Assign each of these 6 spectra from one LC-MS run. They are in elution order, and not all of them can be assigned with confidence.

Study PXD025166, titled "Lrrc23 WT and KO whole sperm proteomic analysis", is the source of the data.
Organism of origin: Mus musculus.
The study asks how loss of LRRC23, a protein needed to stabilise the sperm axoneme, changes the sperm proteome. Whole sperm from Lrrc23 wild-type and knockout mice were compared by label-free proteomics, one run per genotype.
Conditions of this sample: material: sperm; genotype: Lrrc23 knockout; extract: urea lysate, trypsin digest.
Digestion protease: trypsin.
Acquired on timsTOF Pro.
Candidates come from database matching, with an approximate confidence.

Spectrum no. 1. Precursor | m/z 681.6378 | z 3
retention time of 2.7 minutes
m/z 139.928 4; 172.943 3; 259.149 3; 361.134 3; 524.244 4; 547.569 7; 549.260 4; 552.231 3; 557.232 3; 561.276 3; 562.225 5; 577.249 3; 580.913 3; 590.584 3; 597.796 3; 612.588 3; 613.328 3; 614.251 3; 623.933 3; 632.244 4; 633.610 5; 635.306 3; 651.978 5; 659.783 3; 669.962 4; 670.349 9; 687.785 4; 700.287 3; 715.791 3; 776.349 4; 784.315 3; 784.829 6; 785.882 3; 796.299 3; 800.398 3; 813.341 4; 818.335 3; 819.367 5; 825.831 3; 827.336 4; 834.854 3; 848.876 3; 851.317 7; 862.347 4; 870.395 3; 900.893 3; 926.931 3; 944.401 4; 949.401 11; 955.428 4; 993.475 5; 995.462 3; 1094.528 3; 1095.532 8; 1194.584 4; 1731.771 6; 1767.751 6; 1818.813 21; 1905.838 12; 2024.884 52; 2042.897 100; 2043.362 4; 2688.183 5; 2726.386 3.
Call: HSSYSC[Carbamidomethyl]QVTH[Carbamidomethyl]EGHTVEK [0.50]; alternatively HSSYSC[Carbamidomethyl]QVTHE[Carbamidomethyl]GHTVEK [0.25]
Same sequence; the site is what is uncertain.
Peaks accounted for, taking the likeliest candidate: 613.328 y5 | 670.349 y6 | 993.475 y8 | 1094.528 y9 | 1731.771 y14 | 1818.813 y15 | 1905.838 y16 | 562.225 b5 | 949.401 b8 | 715.791 b12++ | 784.315 b13++ | 834.854 b14++ | 1767.751 b15 | 776.349 y13-NH3++ | 900.893 y15-H2O++ | 944.401 y16-H2O++ | 614.251 b10-NH3++ | 825.831 b14-H2O++ | 2042.897 precursor | 524.244 internal VTH[Carbamidomethyl]E

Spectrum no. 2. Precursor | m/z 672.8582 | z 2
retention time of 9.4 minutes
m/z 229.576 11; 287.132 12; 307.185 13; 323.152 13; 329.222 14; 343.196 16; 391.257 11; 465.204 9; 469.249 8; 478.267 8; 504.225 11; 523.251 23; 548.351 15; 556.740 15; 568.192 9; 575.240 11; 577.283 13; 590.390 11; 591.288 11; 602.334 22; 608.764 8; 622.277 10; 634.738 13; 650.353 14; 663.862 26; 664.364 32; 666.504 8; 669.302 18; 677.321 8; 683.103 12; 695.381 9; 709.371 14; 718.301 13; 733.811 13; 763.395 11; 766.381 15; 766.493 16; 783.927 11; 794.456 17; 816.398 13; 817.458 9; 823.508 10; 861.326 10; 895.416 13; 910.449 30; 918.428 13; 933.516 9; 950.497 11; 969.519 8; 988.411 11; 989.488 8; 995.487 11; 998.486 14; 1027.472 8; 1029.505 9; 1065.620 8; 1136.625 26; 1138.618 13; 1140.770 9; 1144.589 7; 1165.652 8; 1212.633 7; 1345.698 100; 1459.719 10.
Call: HALIIYD[Carbamidomethyl]DLSK [0.20]; alternatively HALIIYDD[Carbamidomethyl]LSK [0.15]
Same sequence; the site is what is uncertain.
Peaks accounted for, taking the likeliest candidate: 910.449 y7 | 1136.625 y9 | 548.351 b5 | 998.486 b8 | 329.222 y3-H2O | 663.862 precursor-H2O++ | 664.364 precursor-H2O++ 13C

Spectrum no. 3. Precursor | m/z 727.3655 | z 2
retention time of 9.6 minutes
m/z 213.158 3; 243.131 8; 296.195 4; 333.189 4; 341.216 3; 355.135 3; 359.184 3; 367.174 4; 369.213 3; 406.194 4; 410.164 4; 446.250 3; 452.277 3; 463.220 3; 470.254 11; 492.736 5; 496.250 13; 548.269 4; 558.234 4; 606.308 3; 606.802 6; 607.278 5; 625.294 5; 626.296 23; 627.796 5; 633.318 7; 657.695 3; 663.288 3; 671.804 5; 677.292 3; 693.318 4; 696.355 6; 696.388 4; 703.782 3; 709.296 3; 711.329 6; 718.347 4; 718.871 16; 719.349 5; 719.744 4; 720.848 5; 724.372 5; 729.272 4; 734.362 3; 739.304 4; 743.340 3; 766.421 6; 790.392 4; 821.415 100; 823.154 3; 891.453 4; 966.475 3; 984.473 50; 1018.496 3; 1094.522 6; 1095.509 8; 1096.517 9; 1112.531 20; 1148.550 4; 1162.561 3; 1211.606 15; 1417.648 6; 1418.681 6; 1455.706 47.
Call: ELVQYPVEHPDK [0.99]
Theoretical neutral mass: 1452.7249 Da | Cleavages seen: 8 of 11
Peaks accounted for: 359.184 y3 | 496.250 y4 | 625.294 y5 | 724.372 y6 | 821.415 y7 | 984.473 y8 | 492.736 y8++ | 1112.531 y9 | 1211.606 y10 | 606.308 y10++ | 243.131 b2 | 470.254 b4 | 633.318 b5 | 548.269 b9++ | 607.278 y5-H2O | 966.475 y8-H2O | 1094.522 y9-H2O | 1095.509 y9-NH3 | 718.347 precursor-H2O++ | 213.158 internal LV | 341.216 internal LVQ | 1096.517 y9-NH3 13C

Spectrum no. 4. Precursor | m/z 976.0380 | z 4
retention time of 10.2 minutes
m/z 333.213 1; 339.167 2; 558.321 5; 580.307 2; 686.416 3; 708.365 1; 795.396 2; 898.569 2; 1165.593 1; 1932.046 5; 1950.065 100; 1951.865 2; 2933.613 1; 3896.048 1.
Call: GWSC[Carbamidomethyl]IILFLVATATGVHSHVQLQQPGAELVKPGASVK picked at isotope +2 [0.55]
Peaks accounted for: 333.213 y3 | 558.321 y6 | 686.416 y7 | 898.569 y9 | 1950.065 precursor++

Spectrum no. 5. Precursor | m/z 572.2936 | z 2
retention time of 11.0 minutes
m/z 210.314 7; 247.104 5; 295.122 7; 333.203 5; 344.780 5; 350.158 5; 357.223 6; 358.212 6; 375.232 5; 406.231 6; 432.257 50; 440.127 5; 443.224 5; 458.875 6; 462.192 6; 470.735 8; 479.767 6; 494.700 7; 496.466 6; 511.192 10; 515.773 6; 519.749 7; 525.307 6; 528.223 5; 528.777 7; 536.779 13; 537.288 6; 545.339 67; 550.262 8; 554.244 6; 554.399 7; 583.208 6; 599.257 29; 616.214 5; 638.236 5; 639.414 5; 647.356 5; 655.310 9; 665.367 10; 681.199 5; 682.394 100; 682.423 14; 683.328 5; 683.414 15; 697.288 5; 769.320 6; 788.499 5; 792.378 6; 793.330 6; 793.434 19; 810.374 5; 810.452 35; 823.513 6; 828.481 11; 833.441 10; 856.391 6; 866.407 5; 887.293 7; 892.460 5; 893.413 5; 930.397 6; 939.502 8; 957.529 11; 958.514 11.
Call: ADFQHIGSIR [0.99]
Theoretical neutral mass: 1142.5833 Da | Cleavages seen: 8 of 9
Peaks accounted for: 375.232 y3 | 432.257 y4 | 545.339 y5 | 682.394 y6 | 810.452 y7 | 957.529 y8 | 536.779 y9++ | 462.192 b4 | 599.257 b5 | 856.391 b8 | 357.223 y3-H2O | 358.212 y3-NH3 | 665.367 y6-NH3 | 793.434 y7-NH3 | 939.502 y8-H2O

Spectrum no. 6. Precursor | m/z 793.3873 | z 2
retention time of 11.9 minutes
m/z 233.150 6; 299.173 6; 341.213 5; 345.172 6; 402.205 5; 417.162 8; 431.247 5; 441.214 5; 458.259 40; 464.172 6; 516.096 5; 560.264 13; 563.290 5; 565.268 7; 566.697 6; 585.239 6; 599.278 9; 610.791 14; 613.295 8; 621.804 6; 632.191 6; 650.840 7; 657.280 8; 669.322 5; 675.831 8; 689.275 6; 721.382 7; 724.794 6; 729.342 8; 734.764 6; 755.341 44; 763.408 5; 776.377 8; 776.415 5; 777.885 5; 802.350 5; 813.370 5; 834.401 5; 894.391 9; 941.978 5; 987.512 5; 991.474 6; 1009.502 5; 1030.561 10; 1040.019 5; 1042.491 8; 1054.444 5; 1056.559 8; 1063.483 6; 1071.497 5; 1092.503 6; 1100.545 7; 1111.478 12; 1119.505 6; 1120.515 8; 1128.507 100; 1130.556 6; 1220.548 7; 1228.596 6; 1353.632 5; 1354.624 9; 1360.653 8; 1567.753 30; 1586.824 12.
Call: SFSNYRPFEPQTL [0.50]
Peaks accounted for: 233.150 y2 | 458.259 y4 | 987.512 y8 | 755.341 b6 | 1128.507 b9 | 613.295 b10++ | 1353.632 b11 | 834.401 b7-H2O | 1111.478 b9-NH3 | 599.278 internal PFEPQ